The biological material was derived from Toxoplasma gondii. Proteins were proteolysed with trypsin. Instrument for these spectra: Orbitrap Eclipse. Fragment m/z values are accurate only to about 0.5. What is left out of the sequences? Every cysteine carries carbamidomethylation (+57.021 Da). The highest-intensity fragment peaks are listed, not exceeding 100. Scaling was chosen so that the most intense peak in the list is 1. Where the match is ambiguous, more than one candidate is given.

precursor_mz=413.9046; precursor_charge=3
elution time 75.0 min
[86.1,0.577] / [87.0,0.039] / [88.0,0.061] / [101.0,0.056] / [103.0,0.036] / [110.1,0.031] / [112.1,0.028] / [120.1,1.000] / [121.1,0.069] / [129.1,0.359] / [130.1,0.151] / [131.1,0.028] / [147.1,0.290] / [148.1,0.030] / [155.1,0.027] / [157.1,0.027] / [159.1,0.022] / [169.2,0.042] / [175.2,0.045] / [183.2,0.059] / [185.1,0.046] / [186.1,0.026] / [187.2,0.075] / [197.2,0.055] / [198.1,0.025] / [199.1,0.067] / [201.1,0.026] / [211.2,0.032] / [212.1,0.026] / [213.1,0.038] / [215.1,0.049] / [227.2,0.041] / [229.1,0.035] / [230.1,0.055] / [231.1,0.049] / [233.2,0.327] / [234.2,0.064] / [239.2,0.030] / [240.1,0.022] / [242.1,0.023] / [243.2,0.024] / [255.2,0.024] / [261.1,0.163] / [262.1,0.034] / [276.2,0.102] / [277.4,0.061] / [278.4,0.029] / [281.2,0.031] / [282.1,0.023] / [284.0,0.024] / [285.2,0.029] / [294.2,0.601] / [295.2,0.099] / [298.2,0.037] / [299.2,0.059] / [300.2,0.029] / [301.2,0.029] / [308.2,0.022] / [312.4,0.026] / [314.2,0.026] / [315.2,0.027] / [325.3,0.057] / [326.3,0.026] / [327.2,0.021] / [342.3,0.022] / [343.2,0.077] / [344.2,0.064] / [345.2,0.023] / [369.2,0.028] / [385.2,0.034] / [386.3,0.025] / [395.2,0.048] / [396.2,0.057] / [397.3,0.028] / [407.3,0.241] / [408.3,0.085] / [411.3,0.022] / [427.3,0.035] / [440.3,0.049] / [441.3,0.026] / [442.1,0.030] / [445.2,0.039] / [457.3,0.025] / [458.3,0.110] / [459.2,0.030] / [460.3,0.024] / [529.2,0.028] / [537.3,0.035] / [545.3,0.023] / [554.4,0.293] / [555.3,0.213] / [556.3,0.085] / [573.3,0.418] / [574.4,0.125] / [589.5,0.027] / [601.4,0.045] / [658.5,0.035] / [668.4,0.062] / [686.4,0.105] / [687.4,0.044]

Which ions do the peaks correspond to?
y1 = 147.1 | y2 = 294.2 | y3 = 407.3 | y4 = 554.4 | b2 = 230.1 | b3 = 343.2 | b4 = 458.3 | b5 = 573.3 | b6 = 686.4 | y1-H2O = 129.1 | y2-H2O = 276.2 | immonium L/I = 86.1 | immonium F = 120.1 | y3 iso1 = 408.3 | b4 iso1 = 459.2 | b5 iso1 = 574.4 | b6 iso1 = 687.4

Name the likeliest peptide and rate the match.
KTIDDLFIFK
How sure: 99%

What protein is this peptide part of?
non-specific serine/threonine protein kinase (CDPK6, S8EQY1), residues 1031 to 1040.

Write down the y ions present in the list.
y1, y2, y3 and y4.

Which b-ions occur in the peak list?
b2, b3, b4, b5 and b6.

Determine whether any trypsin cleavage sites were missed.
Total missed: 1 (after K1).